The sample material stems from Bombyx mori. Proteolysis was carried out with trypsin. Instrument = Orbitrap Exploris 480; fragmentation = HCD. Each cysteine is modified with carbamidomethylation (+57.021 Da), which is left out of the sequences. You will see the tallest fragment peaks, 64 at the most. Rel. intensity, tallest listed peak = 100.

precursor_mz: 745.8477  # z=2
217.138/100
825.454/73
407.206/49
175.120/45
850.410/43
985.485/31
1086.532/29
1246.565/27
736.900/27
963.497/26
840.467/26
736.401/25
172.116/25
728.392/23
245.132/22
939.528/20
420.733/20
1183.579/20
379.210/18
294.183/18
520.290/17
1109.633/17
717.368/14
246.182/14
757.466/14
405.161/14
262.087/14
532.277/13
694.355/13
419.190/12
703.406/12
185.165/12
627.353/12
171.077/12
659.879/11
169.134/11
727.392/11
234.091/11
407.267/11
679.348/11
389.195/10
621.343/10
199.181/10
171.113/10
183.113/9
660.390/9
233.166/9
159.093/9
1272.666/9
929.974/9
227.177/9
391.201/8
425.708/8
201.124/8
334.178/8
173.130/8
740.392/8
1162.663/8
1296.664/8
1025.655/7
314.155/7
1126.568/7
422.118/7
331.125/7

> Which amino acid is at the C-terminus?
K (lysine).

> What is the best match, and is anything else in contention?
* MLCTCPTGYLFK (prob. 0.99)

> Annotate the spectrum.
217.14 a2+
825.45 y7+
985.49 y8+
1086.53 y9+
1246.57 y10+
245.13 b2+
294.18 y2+
405.16 b3+
532.28 internal-PTGYL
627.35 y5+
407.27 y3+
679.35 internal-PTGYLF
334.18 internal-GYL
422.12 internal-CTC

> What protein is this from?
Dumpy (692894, A0A8R2QU45), residues 2235 to 2246.

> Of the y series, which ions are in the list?
y2, y3, y5, y7, y8, y9 and y10.